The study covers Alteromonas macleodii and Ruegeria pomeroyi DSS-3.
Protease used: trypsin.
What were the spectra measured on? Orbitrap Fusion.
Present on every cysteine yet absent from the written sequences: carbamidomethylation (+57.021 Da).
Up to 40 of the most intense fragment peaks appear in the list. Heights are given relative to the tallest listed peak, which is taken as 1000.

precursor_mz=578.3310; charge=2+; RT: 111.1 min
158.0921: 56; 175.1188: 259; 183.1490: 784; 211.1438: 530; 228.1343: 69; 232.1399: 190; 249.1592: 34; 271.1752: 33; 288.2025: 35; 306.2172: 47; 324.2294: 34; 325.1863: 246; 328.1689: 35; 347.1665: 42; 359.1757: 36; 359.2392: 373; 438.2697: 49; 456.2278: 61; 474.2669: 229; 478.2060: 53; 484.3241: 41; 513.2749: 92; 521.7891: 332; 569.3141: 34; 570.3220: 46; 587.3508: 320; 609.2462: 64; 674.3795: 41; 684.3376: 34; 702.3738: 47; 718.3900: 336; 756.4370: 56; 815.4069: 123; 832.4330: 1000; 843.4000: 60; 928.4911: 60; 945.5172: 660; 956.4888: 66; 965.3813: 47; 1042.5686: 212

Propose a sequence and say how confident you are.
LPLNMLDAIR [99%]

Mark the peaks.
{"y1-NH3": 158.0921, "y1": 175.1188, "a2": 183.1490, "b2": 211.1438, "internal LN": 228.1343, "y2-NH3": 271.1752, "y2": 288.2025, "b3-H2O": 306.2172, "b3": 324.2294, "internal PLN": 325.1863, "internal LNM": 359.1757, "y3": 359.2392, "b4": 438.2697, "internal PLNM": 456.2278, "y4": 474.2669, "y9-NH3^2": 513.2749, "y9^2": 521.7891, "b5": 569.3141, "y5-NH3": 570.3220, "y5": 587.3508, "internal PLNMLD": 684.3376, "y6": 718.3900, "y7-NH3": 815.4069, "y7": 832.4330, "y8-NH3": 928.4911, "y8": 945.5172, "y9": 1042.5686}

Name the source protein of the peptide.
Glutamine synthetase III (glnT, Q5LT41, Ruegeria pomeroyi), residues 387 to 396.

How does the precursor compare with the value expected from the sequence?
Expected m/z 578.3314; deviation -0.6 ppm.

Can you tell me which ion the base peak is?
The peak at m/z 832.4330 comes from y7, that is, the last 7 residues (NMLDAIR), charge 1+.